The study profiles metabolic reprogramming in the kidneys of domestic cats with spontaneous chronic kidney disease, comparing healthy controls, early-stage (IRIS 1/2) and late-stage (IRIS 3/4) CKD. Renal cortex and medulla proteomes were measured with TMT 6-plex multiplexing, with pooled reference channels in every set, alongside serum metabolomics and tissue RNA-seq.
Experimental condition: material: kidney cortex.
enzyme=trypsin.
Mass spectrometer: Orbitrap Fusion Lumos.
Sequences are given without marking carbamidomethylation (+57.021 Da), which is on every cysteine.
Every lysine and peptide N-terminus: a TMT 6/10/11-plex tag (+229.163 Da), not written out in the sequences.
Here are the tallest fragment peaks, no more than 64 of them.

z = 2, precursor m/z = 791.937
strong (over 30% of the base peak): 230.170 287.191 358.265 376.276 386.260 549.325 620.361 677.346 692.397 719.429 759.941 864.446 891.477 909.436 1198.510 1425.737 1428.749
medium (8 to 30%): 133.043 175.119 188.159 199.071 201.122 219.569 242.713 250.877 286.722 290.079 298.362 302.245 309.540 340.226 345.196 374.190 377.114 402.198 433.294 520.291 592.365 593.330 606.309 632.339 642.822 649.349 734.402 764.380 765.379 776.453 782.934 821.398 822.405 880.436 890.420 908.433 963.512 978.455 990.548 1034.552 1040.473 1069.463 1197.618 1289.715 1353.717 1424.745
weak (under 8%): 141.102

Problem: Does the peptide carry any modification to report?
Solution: No, there is none to report.

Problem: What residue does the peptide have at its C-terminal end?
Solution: The residue is lysine (K).

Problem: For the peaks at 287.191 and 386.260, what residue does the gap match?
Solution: The match is valine (V): gap 99.069, residue mass 99.068.

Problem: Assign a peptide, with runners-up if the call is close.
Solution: GVYAVGDVCGK - confident, 99%

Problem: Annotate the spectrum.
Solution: 133.043 (immonium C(cam)), 230.170 (intact tag), 287.191 (b1+), 358.265 (a2+), 376.276 (y1+), 386.260 (b2+), 433.294 (y2+), 549.325 (b3+), 592.365 (a4+), 593.330 (y3+), 620.361 (b4+), 692.397 (y4+), 719.429 (b5+), 776.453 (b6+), 782.934 (precursor-H2O++), 864.446 (y6+), 891.477 (b7+), 963.512 (y7+), 990.548 (b8+), 1034.552 (y8+), 1197.618 (y9+)

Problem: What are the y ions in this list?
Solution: y1, y2, y3, y4, y6, y7, y8 and y9.

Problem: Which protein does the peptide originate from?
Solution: glutathione-disulfide reductase (A0ABI7YTT1), residues 523 to 533 (other genes whose proteins hold it: 2).

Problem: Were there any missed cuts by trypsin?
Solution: No.